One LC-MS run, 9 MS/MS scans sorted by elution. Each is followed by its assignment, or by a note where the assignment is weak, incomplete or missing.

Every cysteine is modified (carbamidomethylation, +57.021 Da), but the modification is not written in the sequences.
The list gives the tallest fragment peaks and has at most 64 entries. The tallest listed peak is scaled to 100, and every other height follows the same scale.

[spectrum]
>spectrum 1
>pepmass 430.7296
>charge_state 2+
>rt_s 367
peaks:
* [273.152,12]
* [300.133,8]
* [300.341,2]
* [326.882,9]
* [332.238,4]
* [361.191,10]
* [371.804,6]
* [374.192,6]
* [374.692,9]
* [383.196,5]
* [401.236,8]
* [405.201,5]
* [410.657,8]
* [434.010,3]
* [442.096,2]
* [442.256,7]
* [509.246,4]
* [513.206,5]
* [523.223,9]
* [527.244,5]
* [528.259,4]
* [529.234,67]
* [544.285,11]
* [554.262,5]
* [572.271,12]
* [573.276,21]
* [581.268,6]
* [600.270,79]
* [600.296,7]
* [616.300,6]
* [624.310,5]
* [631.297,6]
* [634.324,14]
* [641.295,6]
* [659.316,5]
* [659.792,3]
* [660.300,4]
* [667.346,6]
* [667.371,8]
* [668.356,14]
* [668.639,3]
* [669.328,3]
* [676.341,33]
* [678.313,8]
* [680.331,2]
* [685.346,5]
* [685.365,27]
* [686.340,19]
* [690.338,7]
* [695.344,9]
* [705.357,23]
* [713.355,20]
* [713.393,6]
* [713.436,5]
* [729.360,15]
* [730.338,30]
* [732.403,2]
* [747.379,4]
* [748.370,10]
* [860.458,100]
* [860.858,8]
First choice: unknown

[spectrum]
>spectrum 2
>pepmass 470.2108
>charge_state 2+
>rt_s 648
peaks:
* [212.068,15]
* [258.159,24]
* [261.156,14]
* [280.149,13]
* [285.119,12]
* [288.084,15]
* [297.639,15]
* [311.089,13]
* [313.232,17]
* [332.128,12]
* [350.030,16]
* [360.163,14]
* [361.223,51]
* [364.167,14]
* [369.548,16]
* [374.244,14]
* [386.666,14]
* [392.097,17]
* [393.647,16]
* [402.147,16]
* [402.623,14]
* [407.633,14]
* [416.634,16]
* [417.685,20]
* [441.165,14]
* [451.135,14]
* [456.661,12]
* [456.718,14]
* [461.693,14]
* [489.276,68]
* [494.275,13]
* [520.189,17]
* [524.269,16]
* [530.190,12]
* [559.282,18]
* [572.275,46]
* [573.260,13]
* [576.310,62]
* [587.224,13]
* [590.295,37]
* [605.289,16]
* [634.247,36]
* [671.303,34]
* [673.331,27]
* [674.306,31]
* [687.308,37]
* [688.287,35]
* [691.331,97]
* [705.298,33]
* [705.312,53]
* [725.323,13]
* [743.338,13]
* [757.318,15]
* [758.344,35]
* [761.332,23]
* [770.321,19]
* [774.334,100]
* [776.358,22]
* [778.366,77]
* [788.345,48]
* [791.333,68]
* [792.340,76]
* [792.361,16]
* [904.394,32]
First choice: unassigned

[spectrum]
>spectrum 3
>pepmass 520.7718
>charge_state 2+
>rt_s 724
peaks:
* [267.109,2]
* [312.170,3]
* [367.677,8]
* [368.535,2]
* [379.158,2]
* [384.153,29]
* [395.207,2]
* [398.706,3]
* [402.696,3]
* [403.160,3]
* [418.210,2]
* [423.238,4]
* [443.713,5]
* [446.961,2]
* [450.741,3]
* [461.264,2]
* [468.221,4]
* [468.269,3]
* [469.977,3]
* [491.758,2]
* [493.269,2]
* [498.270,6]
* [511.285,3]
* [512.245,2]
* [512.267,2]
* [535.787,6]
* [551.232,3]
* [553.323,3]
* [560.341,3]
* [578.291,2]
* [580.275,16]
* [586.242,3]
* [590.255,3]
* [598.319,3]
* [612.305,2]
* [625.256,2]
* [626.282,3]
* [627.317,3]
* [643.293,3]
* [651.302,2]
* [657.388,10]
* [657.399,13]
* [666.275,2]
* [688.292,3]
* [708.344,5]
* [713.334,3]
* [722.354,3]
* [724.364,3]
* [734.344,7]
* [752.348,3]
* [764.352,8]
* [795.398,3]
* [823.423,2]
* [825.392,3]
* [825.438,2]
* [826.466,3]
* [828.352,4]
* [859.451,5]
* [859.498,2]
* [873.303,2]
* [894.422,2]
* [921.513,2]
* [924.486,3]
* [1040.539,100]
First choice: no peptide assigned

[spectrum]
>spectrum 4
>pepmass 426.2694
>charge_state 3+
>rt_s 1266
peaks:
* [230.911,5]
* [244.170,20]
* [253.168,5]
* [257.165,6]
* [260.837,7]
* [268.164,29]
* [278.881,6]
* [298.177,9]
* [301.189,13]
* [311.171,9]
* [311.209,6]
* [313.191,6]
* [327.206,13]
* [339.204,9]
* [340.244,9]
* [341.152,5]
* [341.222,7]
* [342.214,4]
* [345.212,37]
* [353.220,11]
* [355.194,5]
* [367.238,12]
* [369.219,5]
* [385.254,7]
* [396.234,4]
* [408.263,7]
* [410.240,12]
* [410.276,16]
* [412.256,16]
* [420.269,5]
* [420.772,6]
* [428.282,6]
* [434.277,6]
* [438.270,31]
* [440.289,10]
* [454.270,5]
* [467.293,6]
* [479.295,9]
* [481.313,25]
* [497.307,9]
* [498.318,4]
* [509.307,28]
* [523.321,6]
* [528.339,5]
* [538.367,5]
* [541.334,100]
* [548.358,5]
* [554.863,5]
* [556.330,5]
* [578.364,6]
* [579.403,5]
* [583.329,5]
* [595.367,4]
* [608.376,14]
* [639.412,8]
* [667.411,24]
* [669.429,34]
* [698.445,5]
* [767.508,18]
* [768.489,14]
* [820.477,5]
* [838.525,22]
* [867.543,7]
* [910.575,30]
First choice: PAVVAAVKPVTPK
Certainty: strong
Modifications: none; Theoretical neutral mass: 1275.7915 Da; Order taken from the database: P1-A2, P9-V10, P12-K13
Annotation:
mz,ion
244.170,y2
268.164,b3
298.177,int PVT
327.206,y3-H2O
345.212,y3
367.238,b4
408.263,b9-H2O++
410.276,a5
420.269,y8++
438.270,b5
481.313,a6
509.307,b6
523.321,y5-H2O
541.334,y5
554.863,y11++
608.376,b7
669.429,y6
768.489,y7
910.575,y9

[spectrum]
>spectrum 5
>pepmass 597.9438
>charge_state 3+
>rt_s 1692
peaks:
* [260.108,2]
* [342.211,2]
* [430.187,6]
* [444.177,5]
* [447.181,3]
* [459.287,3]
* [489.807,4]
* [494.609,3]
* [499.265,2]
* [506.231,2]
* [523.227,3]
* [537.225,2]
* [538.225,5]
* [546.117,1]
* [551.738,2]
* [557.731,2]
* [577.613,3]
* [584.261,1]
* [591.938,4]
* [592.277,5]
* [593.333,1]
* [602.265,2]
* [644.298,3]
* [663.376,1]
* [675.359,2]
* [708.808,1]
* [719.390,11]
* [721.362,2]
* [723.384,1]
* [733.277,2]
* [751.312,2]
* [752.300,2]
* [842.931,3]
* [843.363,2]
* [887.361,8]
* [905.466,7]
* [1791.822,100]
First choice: RYADEDHWGAMTALR
Certainty: weak
Annotation:
mz,ion
342.211,y3-NH3
444.177,b7++
506.231,b4
537.225,b8++
591.938,parent-H2O+++
592.277,parent-NH3+++
719.390,y7
733.277,b6-NH3
887.361,b7
905.466,y8
1791.822,parent

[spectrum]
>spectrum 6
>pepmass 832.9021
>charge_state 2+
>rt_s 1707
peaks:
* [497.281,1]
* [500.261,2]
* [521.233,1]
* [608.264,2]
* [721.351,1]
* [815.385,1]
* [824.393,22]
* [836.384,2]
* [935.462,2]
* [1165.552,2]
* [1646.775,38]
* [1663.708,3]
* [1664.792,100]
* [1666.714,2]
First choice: QKGWETVDLSGGMEK
Certainty: strong
Modifications: none; Theoretical neutral mass: 1663.7876 Da; Order taken from the database: Q1-W4, E5-T6, G11-K15
Annotation:
mz,ion
500.261,b4
521.233,y5
608.264,y6
721.351,y7
824.393,parent-NH3++
836.384,y8
935.462,y9
1165.552,y11
1664.792,parent

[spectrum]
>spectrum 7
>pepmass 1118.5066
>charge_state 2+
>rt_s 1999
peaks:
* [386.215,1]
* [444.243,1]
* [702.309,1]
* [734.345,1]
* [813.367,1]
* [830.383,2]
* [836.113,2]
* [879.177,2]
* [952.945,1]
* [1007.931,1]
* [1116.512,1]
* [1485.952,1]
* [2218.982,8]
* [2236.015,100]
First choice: LSMNGQAQGDLSNWQYGPNR
Certainty: weak
Annotation:
mz,ion
386.215,y3
734.345,y6
813.367,b8-NH3
830.383,b8
952.945,y17++
2236.015,parent

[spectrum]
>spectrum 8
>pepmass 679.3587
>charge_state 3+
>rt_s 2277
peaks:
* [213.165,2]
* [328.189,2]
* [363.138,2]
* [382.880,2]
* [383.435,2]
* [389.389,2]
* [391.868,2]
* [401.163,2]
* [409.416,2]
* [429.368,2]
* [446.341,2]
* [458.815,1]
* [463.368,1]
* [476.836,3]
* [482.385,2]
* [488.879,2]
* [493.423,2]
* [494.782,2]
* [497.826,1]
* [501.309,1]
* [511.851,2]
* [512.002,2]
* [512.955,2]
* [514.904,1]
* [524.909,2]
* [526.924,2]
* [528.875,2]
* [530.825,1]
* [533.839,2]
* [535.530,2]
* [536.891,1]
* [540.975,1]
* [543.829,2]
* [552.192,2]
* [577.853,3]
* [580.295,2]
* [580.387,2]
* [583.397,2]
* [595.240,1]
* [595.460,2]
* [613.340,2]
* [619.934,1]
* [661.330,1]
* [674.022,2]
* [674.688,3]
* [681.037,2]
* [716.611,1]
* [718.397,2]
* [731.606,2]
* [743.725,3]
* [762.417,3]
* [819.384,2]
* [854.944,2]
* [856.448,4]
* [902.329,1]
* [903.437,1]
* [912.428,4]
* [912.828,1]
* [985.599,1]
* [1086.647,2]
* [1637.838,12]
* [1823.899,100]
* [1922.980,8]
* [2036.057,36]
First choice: LVDADSAYDTVKQAELGLK
Certainty: strong
Modifications: none; Theoretical neutral mass: 2035.0474 Da; Order taken from the database: D5-S6, A7-D9, V11-K19
Annotation:
mz,ion
328.189,b3
543.829,y10++
718.397,y13++
854.944,y16++
903.437,y17-H2O++
985.599,y9
1086.647,y10
1637.838,y15
1823.899,y17
1922.980,y18
2036.057,parent

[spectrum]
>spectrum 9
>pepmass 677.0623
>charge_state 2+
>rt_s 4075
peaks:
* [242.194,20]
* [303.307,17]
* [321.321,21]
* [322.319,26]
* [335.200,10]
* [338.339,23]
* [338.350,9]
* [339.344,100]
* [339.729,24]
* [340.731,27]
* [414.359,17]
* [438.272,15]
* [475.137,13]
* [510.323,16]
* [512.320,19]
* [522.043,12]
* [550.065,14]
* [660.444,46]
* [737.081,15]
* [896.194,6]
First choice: unknown

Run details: Sampled organism(s): Caulobacter vibrioides NA1000. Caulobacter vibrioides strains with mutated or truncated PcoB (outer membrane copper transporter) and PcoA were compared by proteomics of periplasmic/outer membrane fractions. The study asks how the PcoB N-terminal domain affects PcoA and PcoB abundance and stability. Recorded for this sample: strain: NA1000; medium: PYE. Proteins were digested with trypsin. Which instrument? timsTOF Pro.